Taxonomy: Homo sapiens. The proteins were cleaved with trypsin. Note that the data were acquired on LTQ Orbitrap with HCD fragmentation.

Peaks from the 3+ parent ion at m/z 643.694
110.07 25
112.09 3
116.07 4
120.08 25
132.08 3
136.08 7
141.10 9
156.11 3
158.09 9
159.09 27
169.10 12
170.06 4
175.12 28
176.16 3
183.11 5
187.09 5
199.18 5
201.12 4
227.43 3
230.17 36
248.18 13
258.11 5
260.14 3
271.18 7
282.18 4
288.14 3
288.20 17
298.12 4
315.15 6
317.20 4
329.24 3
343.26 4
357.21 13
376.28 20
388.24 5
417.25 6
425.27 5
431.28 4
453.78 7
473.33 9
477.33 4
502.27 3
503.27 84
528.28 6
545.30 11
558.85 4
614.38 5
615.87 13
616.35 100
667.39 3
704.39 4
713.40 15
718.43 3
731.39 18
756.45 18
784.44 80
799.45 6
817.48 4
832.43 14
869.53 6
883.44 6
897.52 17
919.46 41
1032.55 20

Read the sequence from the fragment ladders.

A precursor at m/z 643.694 with charge 3+ means a neutral mass of 1928.060 Da.

y ladder, read from the C-terminal end, beginning with water plus a proton (19.018):
y1 175.12: +156.10 = R
y2 288.20: +113.08 = L/I
y3 417.25: +129.05 = E
y4 545.30: +128.05 = Q
y5 731.39: +186.09 = W
y6 832.43: +101.04 = T
y7 919.46: +87.03 = S
y8 1032.55: +113.09 = L/I
Remainder from the last y ion to MH+: 896.52 = a gap of unknown composition

The b series is read from the N-terminus and starts from a proton (1.007):
b1 317.20: +316.19 = S with the terminal +229.16
b2 388.24: +71.04 = A
b3 503.27: +115.03 = D
b4 616.35: +113.08 = L/I
b5 713.40: +97.05 = P
b6 784.44: +71.04 = A
b7 897.52: +113.08 = L/I

matched_peptide = (tmt)-SADLPAIISTWQELR; calculated_mass = 1928.057 Da. These steps cannot tell L from I.

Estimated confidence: 99%
Explained peaks:
imm(R-NH3)	112.09
internal PA-CO	141.10
y1-NH3	158.09
imm(W)	159.09
internal PA	169.10
y1	175.12
internal IS-H2O	183.11
internal IS	201.12
whole tag	230.17
internal QE	258.11
internal TW-CO	260.14
y2-NH3	271.18
internal LPA	282.18
internal TW	288.14
y2	288.20
internal WQ	315.15
b1	317.20
b2	388.24
y3	417.25
b3	503.27
y4-NH3	528.28
y4	545.30
b4	616.35
b5	713.40
y5	731.39
a6	756.45
b6	784.44
y6	832.43
a7	869.53
b7	897.52
y7	919.46
y8	1032.55